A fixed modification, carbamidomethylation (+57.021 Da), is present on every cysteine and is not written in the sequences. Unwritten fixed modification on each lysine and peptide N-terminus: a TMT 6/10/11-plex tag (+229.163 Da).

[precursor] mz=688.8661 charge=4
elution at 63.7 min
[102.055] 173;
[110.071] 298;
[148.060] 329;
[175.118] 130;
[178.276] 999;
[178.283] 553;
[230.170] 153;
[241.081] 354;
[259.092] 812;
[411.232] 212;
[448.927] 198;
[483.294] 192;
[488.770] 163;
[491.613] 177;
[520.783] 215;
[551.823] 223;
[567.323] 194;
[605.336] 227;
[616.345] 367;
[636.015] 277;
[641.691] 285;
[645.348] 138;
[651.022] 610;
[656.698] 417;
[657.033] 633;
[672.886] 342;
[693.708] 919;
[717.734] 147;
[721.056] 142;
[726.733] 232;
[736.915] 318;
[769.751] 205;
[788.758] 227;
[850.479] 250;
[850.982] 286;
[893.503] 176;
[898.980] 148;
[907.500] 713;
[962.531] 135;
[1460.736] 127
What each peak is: y1 148.060; b5 2+ 483.294; b6 2+ 551.823; b7 2+ 616.345; b7 3+ 411.232; b8 2+ 672.886; b8 3+ 448.927; b9 2+ 736.915; b9 3+ 491.613; b11 2+ 850.479; b11 3+ 567.323; b12 2+ 907.500; b12 3+ 605.336; b13 3+ 651.022; b14 3+ 693.708; b15 3+ 726.733; y2-H2O 259.092; b12-NH3 2+ 898.980; immonium E 102.055; immonium H 110.071; intact tag 230.170; b11 2+ isotope 850.982
Proposed peptide: SGFKSHELQLNNHQVQGLEE [0.99]
Modifications: only the fixed ones; Chemical formula: C114[13C]8H192N32[15N]2O38; Theoretical neutral mass: 2751.4346 Da; Backbone bonds with an ion: 11 of 19; Cleavage: one end was not made by the enzyme; Residues whose order the peaks leave open: S1-S5, L10-N11, Q16-E19

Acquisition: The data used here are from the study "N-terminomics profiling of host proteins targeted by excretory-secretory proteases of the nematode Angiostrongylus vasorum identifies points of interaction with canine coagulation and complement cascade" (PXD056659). The study covers Canis lupus familiaris and Angiostrongylus vasorum. Experimental condition: material: plasma (citrate); health: healthy; tmt channels: Angiostrongylus vasorum ESP-treated and PBS control, 5 dogs each; extract: post-polymer N-terminal peptides (TAILS). The protease used was trypsin. MS/MS on Orbitrap Fusion Lumos, fragmentation by HCD.